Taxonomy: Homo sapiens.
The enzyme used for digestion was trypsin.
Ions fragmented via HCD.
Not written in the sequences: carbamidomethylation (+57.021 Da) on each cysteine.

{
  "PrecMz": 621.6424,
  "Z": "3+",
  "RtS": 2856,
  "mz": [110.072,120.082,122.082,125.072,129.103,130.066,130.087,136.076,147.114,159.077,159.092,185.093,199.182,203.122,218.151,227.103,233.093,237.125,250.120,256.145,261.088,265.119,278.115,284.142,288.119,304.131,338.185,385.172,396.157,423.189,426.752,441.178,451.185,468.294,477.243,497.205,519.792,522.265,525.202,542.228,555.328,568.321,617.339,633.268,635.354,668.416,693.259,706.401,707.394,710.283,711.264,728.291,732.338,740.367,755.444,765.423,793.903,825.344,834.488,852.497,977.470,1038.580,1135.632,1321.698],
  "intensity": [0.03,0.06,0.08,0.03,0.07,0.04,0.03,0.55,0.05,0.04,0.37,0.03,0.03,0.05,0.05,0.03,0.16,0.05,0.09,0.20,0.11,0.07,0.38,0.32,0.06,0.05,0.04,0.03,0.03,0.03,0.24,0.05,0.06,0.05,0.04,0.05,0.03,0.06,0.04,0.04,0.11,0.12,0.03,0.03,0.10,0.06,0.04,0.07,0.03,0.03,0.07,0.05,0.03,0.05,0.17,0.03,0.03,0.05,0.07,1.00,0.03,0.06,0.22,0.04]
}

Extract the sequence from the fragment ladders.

The precursor's neutral mass is 1861.905 Da, given m/z 621.6424 and charge 3+.

y ladder from the C-terminus, baseline water + proton = 19.018:
y1 147.114: +128.096 = K
y2 218.151: +71.037 = A
y4 468.294: +250.143 = perhaps H + L/I (order unknown)
y5 555.328: +87.034 = S
y6 668.416: +113.088 = L/I
y7 755.444: +87.028 = S
y8 852.497: +97.053 = P
y9 1038.580: +186.083 = W
y10 1135.632: +97.052 = P
y 1321.698: +186.066 = perhaps W, or A + D, or E + G (order unknown)
The gap from the last y ion to the whole peptide (MH+) is 541.21, which corresponds to unidentified residues

b fragments, read from the N-terminus, starting with one proton (1.007):
b2 278.115: +277.108 = perhaps N + Y (order unknown)
b3 441.178: +163.063 = Y
b4 542.228: +101.050 = T
b 728.291: +186.063 = perhaps W, or A + D, or E + G (order unknown)
b 825.344: +97.053 = P

These steps get as far as {277.108}YT{186.063}PWPSLS{250.143}AK, leaving the gaps open. Each L may be isoleucine.

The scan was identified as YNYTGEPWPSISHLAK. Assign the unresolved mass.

YN accounts for the 277.108 gap (calc. 277.106).
GE accounts for the 186.063 gap (calc. 186.064).
HL accounts for the 250.143 gap (calc. 250.143).
Whole peptide: calculated 1861.900 Da, measured 1861.905.

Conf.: firm, 99%
Fragment annotation:
110.072 → Imm-H
129.103 → y1-H2O
130.087 → y1-NH3
136.076 → Imm-Y
147.114 → y1
159.077 → TG internal
159.092 → Imm-W
185.093 → PS internal
218.151 → y2
227.103 → EP internal
237.125 → YT-CO internal
250.120 → a2
256.145 → PW-CO internal
261.088 → b2-NH3
265.119 → YT internal
278.115 → b2
284.142 → PW internal
288.119 → TGE internal
338.185 → ISH internal
385.172 → TGEP internal
426.752 → y8++
441.178 → b3
451.185 → YTGE internal
468.294 → y4
519.792 → y9++
525.202 → b4-NH3
542.228 → b4
555.328 → y5
568.321 → y10++
635.354 → PSISHL internal
668.416 → y6
710.283 → b6-H2O
711.264 → b6-NH3
728.291 → b6
755.444 → y7
825.344 → b7
834.488 → y8-H2O
852.497 → y8
1038.580 → y9
1135.632 → y10
1321.698 → y12